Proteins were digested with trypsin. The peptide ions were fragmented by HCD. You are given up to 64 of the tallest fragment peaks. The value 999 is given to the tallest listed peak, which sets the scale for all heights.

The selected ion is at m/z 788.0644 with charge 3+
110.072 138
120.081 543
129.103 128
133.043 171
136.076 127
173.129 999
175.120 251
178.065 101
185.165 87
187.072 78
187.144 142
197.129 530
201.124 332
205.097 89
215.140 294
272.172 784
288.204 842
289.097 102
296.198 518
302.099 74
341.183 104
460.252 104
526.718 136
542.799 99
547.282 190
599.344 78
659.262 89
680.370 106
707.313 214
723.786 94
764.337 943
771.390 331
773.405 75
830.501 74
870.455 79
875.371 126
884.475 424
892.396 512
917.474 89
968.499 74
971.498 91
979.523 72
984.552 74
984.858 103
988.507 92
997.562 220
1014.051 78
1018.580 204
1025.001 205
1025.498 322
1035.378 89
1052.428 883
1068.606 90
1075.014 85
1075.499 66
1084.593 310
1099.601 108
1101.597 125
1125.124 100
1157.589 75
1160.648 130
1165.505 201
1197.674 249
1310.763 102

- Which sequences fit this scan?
  ITVPDKTSLELLC[Carbamidomethyl]QGC[Carbamidomethyl]SGDIR
Reliability: secure, 99%

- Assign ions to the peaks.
  175.120  y_1+
288.204  y_2+
460.252  y_4+
547.282  y_5+
707.313  y_6+
764.337  y_7+
892.396  y_8+
1052.428  y_9+
526.718  y_9++
1165.505  y_10+
1025.001  y_18++
215.140  b_2+
1084.593  b_10+
542.799  b_10++
1197.674  b_11+
599.344  b_11++
1310.763  b_12+
875.371  y_8-NH3+
197.129  b_2-H2O+
296.198  b_3-H2O+
187.144  a_2+
173.129  internal TV-CO
201.124  internal TV
289.097  internal C[Carbamidomethyl]Q
341.183  internal PDK
133.043  immonium C(cam)
1025.498  y_18++ M+1

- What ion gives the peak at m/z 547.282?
  m/z 547.282 = y_5+; the last 5 residues (SGDIR), charge 1+.

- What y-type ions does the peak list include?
  y1, y2, y4, y5, y6, y7, y8, y9, y10 and y18.

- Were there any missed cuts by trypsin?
  No cut occurred after K6, so the count is 1.

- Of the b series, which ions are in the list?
  b2, b10, b11 and b12.